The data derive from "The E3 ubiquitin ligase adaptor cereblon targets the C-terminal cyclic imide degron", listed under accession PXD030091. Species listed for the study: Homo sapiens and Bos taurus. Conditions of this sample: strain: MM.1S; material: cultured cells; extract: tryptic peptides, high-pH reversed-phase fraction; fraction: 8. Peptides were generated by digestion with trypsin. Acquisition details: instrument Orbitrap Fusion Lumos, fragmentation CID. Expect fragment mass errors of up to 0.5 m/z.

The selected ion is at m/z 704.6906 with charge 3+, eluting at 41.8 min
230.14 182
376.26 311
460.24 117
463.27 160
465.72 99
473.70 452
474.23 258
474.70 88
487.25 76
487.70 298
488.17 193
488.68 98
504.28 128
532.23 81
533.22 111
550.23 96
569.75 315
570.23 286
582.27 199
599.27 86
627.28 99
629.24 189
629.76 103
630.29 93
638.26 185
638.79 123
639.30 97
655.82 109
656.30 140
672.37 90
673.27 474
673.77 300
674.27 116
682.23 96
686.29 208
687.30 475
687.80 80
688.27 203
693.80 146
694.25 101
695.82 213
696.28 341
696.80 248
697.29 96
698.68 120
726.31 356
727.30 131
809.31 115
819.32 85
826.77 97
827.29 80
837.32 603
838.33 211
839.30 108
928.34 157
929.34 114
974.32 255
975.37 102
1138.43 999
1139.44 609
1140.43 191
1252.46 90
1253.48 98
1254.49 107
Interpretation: [TMT6plex]-THMTHHPISDHEATLR
Posterior probability: 90%
Mods: a TMT 6/10/11-plex tag on the N-terminus | Precursor error: -1.6 ppm | Matched intensity: 41%
Ion assignments: 1138.43: y10, 1139.44: y10 iso1, 837.32: b5, 726.31: y6, 569.75: y10++, 487.70: b6++, 974.32: b6, 838.33: b5 iso1, 638.26: y11++, 928.34: y8, 693.80: b10++, 727.30: y6 iso1, 698.68: prec-H2O+++, 460.24: y4, 929.34: y8 iso1, 975.37: b6 iso1, 627.28: b9-H2O++, 826.77: b12++, 682.23: b4-H2O, 599.27: b3, 819.32: b5-H2O